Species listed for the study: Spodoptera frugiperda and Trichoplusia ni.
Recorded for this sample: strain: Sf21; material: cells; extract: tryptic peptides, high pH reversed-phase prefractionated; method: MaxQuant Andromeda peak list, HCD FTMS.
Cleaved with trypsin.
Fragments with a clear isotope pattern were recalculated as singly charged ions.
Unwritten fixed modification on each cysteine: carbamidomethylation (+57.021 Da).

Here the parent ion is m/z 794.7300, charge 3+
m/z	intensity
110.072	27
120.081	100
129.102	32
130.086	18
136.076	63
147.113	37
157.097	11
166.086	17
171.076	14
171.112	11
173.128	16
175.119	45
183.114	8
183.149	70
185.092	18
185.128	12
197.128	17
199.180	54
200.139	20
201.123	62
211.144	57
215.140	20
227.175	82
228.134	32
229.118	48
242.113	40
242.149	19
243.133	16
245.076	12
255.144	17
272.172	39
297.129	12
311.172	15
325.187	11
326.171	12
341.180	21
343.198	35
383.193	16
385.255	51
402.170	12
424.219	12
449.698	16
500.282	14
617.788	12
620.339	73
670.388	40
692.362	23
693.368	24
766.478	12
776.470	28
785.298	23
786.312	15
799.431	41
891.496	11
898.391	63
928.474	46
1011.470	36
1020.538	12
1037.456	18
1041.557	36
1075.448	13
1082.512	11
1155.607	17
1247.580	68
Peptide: MHECNLLLATSALEEGIDLPR
Certainty: confident, 99%
Also possible: n/a
Mods: only the fixed ones; Explained intensity: 26%; Bonds covered: 11 of 20; Observed mass: 2381.168 Da; Stretches of unproven order: M1-L7, T10-A12, G16-I17
Fragment annotation:
175.119: y1
272.172: y2
385.255: y3
500.282: y4
670.388: y6
799.431: y7
928.474: y8
1041.557: y9
898.391: b7
449.698: b7²⁺
1011.470: b8
1082.512: b9
255.144: y2-NH3
326.171: DLP internal
110.072: Imm-H